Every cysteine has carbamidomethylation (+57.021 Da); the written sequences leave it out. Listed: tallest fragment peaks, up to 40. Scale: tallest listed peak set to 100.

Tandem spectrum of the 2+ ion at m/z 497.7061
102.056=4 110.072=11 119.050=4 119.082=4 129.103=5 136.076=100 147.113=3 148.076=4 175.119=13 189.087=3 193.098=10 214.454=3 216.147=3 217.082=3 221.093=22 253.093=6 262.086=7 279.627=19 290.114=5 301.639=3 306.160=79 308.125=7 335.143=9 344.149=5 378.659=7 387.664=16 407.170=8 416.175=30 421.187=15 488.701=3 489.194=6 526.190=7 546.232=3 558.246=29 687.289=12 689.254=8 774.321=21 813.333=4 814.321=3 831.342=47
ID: YGSEHDMR [firm, 99%]
Chemical formula: C40H59N13O15S | Monoisotopic mass: 993.3974 Da | Bond coverage: 7 of 7 | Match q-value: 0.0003 | Stretches of unproven order: none
Peak identities: 102.056 E immonium; 110.072 H immonium; 136.076 Y immonium; 175.119 y1; 189.087 int. SE-CO; 193.098 a2; 217.082 int. SE; 221.093 b2; 253.093 int. HD; 279.627 y4++; 290.114 b3-H2O; 306.160 y2; 308.125 b3; 335.143 y5-H2O++; 344.149 y5++; 378.659 y6-H2O++; 387.664 y6++; 407.170 y7-H2O++; 416.175 y7++; 421.187 y3; 488.701 prec-H2O++; 489.194 prec-NH3++; 558.246 y4; 687.289 y5; 689.254 b6; 774.321 y6; 813.333 y7-H2O; 814.321 y7-NH3; 831.342 y7

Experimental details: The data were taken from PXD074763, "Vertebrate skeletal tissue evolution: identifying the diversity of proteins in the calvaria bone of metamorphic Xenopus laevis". The sample was taken from Xenopus laevis. Stage NF60 calvaria cleaned with collagenase/trypsin and dried, chondroitinase-treated, then extracted sequentially with 4 M guanidine (E1) and 0.5 M EDTA (E2). SP3 cleanup and trypsin digestion, reversed-phase nanoLC on UltiMate 3000 with Q Exactive HF-X, HCD. Sample details: material: calvaria bone (frontoparietal); time: stage NF60 (metamorphic tadpole). Digestion of the proteins employed trypsin. The spectra come from Q Exactive HF-X, and fragmentation was by HCD.